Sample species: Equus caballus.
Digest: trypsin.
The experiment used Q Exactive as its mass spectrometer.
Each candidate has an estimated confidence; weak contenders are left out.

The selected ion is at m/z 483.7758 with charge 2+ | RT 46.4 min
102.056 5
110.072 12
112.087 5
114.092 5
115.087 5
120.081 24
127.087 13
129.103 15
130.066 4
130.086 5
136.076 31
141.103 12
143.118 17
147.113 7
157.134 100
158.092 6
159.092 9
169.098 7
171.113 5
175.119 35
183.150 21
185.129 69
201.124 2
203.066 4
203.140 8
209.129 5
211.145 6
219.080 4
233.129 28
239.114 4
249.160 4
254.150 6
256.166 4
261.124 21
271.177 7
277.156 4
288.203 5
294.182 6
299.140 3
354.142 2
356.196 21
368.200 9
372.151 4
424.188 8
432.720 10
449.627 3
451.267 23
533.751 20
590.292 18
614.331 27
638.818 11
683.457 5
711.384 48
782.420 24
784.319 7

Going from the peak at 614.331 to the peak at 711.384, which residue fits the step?
Difference 97.053, in line with proline (P) (residue mass 97.053).

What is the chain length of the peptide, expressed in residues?
Its length is 8 residues.

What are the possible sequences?
ALAPYYLR
Estimated confidence: 0.99

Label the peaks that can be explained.
157.134 → a(2)
185.129 → b(2)
711.384 → y(5)
175.119 → y(1)
136.076 → immonium Y
233.129 → int. PY-CO
614.331 → y(4)
782.420 → y(6)
451.267 → y(3)
261.124 → int. PY
356.196 → y(5)++
141.103 → int. AP-CO
424.188 → int. PYY
271.177 → y(2)-NH3
169.098 → int. AP
158.092 → y(1)-NH3
288.203 → y(2)
112.087 → immonium R-NH3
249.160 → int. YL-CO
256.166 → b(3)
277.156 → int. YL

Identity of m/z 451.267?
m/z 451.267 = y(3); the last 3 residues (YLR), charge 1+.

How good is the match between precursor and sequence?
The computed m/z is 483.7740; the error is therefore +3.7 ppm.